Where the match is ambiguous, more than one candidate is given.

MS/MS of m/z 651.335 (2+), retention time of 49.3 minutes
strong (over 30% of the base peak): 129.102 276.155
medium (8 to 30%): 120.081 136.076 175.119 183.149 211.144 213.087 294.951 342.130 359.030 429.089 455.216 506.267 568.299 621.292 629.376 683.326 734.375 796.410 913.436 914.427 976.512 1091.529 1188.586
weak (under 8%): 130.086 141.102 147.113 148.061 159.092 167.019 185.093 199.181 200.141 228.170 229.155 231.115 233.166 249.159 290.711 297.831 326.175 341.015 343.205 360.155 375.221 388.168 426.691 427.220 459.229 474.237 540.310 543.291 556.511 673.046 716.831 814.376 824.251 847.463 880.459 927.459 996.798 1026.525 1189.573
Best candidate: IPDEIIDMVKE
Certainty: high, 99%
Modifications: none
Formula: C57H96N12O20S
Calculated mass: 1300.6585 Da
Backbone bonds with an ion: 10 of 10
From protein: U6 snRNA-associated Sm-like protein LSm4 (LSM4, Q9Y4Z0)
Residues: 71-81
Species: Homo sapiens
Neutral mass: 1300.655 Da
Order taken from the database: none
Peak identities:
  148.061 y1
  183.149 a2
  185.093 int. PD-CO
  211.144 b2
  213.087 int. PD
  228.170 int. VK
  231.115 int. MV
  276.155 y2
  326.175 b3
  342.130 int. PDE
  375.221 y3
  427.220 a4
  455.216 b4
  459.229 int. IDMV
  474.237 int. DMVK
  506.267 y4
  568.299 b5
  621.292 y5
  683.326 int. PDEIID
  734.375 y6
  796.410 b7
  847.463 y7
  927.459 b8
  976.512 y8
  1026.525 b9
  1091.529 y9
  1188.586 y10

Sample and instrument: The sample was prepared from Homo sapiens. How were the ions fragmented? By HCD.